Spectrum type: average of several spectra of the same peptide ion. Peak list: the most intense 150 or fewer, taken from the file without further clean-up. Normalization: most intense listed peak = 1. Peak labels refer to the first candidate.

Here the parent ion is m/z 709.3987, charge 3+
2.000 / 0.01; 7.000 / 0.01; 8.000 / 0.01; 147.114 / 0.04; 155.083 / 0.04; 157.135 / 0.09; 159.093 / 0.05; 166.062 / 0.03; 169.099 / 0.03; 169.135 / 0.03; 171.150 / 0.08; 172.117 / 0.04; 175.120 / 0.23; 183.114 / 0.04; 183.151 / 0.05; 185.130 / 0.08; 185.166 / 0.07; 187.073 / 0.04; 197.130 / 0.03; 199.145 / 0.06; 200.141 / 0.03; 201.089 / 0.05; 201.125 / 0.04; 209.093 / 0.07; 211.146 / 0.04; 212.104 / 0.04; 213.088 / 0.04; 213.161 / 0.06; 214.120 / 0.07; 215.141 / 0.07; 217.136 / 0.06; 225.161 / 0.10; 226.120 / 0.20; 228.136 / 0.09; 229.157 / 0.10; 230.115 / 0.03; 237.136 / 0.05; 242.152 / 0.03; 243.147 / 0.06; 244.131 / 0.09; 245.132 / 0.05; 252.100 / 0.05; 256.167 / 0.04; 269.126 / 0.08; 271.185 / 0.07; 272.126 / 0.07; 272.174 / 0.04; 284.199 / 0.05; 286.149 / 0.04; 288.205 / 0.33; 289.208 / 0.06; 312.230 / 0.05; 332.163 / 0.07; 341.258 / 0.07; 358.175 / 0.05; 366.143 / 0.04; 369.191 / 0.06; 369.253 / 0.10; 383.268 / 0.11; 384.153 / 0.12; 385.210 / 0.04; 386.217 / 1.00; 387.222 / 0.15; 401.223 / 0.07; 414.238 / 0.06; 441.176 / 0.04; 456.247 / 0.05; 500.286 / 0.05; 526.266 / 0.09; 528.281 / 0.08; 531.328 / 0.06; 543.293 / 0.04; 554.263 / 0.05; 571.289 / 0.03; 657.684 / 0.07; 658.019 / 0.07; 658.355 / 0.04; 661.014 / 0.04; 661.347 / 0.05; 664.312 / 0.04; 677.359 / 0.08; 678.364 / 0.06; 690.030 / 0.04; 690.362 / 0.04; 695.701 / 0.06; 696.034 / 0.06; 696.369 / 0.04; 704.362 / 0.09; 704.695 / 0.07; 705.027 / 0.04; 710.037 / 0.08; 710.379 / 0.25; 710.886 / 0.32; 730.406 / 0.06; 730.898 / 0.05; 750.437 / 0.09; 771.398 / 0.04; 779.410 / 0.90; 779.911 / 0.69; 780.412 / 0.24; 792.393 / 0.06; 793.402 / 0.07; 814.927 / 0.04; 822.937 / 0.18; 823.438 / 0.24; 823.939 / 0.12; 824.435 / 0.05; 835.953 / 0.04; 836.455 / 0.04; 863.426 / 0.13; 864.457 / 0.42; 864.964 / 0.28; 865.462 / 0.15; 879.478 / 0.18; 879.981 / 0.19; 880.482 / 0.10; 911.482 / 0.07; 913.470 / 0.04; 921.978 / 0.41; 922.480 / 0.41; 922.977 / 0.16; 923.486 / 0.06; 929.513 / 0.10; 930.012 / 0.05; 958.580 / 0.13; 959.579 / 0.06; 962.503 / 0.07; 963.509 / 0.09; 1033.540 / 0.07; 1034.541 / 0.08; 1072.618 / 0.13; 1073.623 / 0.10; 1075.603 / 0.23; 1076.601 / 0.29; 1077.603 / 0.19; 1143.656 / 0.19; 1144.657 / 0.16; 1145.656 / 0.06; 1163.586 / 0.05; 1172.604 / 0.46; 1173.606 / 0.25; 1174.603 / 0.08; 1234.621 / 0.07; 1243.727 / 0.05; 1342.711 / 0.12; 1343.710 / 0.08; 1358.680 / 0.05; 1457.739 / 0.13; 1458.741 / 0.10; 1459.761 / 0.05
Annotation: 175.120 is y1+ +R; 288.205 is y2+ +L; 531.328 is y4+ +KD; 958.580 is y9+; 1072.618 is y10+ +N; 1143.656 is y11+ +A; 822.937 is y16++; 879.478 is y17++ +L; 369.253 is b4+; 911.482 is b19-NH3++; 341.258 is a4+; 212.104 is internal GTA-H2O; 230.115 is internal GTA; 312.230 is internal VVL; 383.268 is internal AVVL; 289.208 is y2+ iso1; 823.438 is y16++ iso1; 823.939 is y16++ iso2; 824.435 is y16++ iso3; 879.981 is y17++ iso1; 880.482 is y17++ iso2; 959.579 is y9+ iso1; 1073.623 is y10+ iso1; 1144.657 is y11+ iso1; 1145.656 is y11+ iso2
Top hit: VAVVLGESEVANGTAVVKDLR (90%)
Modifications: none | Chemical formula: C92H160N26O31 | Monoisotopic mass: 2125.1743 Da | Backbone bonds with an ion: 8 of 20 | Organism: Escherichia coli | Residues whose order the peaks leave open: V1-V4, G6-V10, G13-V17, K18-D19

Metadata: The sample derives from Escherichia coli. For these spectra the fragmentation method was HCD.